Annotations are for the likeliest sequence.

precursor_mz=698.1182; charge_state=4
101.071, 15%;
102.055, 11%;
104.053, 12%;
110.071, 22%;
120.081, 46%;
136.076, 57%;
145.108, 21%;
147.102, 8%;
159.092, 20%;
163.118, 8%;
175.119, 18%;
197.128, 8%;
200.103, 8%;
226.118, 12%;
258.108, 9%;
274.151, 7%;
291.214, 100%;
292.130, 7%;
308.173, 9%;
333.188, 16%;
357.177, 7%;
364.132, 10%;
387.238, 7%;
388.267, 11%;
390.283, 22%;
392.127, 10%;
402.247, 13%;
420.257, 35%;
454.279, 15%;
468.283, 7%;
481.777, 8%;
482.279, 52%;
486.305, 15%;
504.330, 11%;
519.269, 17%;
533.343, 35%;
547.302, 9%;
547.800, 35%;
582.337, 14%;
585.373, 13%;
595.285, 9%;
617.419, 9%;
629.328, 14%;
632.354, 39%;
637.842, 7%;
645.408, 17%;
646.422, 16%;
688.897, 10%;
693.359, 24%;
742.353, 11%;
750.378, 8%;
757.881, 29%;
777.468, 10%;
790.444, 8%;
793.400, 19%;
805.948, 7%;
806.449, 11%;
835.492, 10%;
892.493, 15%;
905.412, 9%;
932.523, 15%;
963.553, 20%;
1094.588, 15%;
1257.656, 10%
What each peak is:
m/z 291.214: y1 +K(itraq4)
m/z 420.257: y2 +E
m/z 533.343: y3 +L
m/z 646.422: y4 +L
m/z 777.468: y5 +M
m/z 892.493: y6 +D
m/z 835.492: b5
m/z 963.553: b6 +Q
m/z 482.279: b6(2+)
m/z 1094.588: b7 +M
m/z 547.800: b7(2+)
m/z 1257.656: b8 +Y
m/z 629.328: b8(2+)
m/z 693.359: b9(2+) +Q
m/z 757.881: b10(2+) +E
m/z 793.400: b11(2+) +A
m/z 402.247: y2-H2O
m/z 200.103: int AQ
m/z 258.108: int QE
m/z 292.130: int YQ
m/z 357.177: int QLD
m/z 101.071: imm(Q)
m/z 102.055: imm(E)
m/z 104.053: imm(M)
m/z 120.081: imm(F)
m/z 136.076: imm(Y)
m/z 145.108: cleaved tag
Peptide matches:
1) (itraq4)-K(itraq4)AEAFQMYQEAAQLDMLLEK(itraq4) [secure, 99%]
Mods: an iTRAQ 4-plex tag on the N-terminus, an iTRAQ 4-plex tag on K1 and an iTRAQ 4-plex tag on K20 | Formula: C116[13C]9H201N28[15N]3O36S2 | Calculated monoisotopic mass: 2788.4505 Da | Precursor error: -2.4 ppm | Share of listed intensity explained: 59% | Bond coverage: 13 of 19 | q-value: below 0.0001 | From protein: Flotillin-1 (Flot1, O08917) | Location: 341-360 | Observed mass: 2788.444 Da | Stretches of unproven order: K1-F5, A12-L14

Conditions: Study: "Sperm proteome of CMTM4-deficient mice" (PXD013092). Source species: Mus musculus. Sample details: material: sperm; itraq mix: Cmtm4 knockout and wild type. The peptides result from digestion with trypsin. Analysis was carried out on Q Exactive.